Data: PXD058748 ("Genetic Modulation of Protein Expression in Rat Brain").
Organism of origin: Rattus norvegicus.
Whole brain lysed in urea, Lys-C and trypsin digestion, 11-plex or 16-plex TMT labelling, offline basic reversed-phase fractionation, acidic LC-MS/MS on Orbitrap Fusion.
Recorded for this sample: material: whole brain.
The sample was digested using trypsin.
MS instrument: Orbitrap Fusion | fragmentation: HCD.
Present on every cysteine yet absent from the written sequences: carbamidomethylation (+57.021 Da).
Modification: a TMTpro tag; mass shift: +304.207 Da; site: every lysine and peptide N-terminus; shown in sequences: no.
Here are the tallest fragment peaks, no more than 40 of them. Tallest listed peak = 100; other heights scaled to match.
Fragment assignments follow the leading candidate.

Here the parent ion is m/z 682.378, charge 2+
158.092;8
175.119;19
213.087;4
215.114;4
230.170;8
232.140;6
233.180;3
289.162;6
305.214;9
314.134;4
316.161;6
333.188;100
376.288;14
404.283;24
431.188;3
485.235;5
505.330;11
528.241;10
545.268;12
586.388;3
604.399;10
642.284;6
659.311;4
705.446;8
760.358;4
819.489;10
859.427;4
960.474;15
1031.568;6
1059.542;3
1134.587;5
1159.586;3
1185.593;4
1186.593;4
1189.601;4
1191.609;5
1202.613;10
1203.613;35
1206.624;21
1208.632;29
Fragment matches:
* 175.12 = y1
* 232.14 = y2
* 333.19 = y3
* 545.27 = y5
* 659.31 = y6
* 760.36 = y7
* 859.43 = y8
* 960.47 = y9
* 404.28 = b1
* 505.33 = b2
* 604.40 = b3
* 705.45 = b4
* 819.49 = b5
* 1031.57 = b7
* 158.09 = y1-NH3
* 215.11 = y2-NH3
* 316.16 = y3-NH3
* 431.19 = y4-NH3
* 528.24 = y5-NH3
* 642.28 = y6-NH3
* 586.39 = b3-H2O
* 376.29 = a1
* 213.09 = int. PD
* 314.13 = int. PDT
* 305.21 = intact tag
Peptide call: VTVTNPDTGR
Confidence: 0.99
Competing matches: none in contention
Modified residues: only the fixed ones; Theoretical neutral mass: 1362.7428 Da; Bonds covered: 8 of 9; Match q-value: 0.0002; Taxon: Rattus norvegicus; Measured neutral mass: 1362.741 Da